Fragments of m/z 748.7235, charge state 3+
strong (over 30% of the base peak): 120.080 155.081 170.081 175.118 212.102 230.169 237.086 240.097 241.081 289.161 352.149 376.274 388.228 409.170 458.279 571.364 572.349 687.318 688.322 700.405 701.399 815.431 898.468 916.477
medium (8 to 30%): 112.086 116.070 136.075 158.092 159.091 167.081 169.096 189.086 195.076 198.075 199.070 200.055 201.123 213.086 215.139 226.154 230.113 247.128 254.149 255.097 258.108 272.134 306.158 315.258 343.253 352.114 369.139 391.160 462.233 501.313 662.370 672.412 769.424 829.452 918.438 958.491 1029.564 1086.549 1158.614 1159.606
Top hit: [+229.1629]-IDLEN[+0.9840]TLEQEQEALVNR
Probability: 0.99
Protein: Coiled-coil domain-containing protein 6 (CCDC6, Q16204)
Residues: 200-216
Species: Homo sapiens
Residues the ladder does not order: Q11-E12
Interpreted peaks: immonium R-NH3 (112.086) | y1-NH3 (158.092) | y1 (175.118) | internal TL (215.139) | internal EQ-CO (230.113) | whole tag (230.169) | internal EQ-H2O (240.097) | internal EQ (258.108) | y2-NH3 (272.134) | y2 (289.161) | a1 (315.258) | b1 (343.253) | y3 (388.228) | b2 (458.279) | y4 (501.313) | b3 (571.364) | y5 (572.349) | a4 (672.412) | b4 (700.405) | b5 (815.431) | y7 (829.452) | b6-H2O (898.468) | b6 (916.477) | y8 (958.491) | b7 (1029.564) | y9 (1086.549) | b8 (1158.614)

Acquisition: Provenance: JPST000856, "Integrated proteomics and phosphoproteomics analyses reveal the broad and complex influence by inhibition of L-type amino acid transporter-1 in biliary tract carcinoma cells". The biological source of the sample is Homo sapiens. Sample details: strain: KKU-213; material: biliary tract cancer cells; extract: whole proteome. Proteolytic enzyme: trypsin. Recorded on Q Exactive.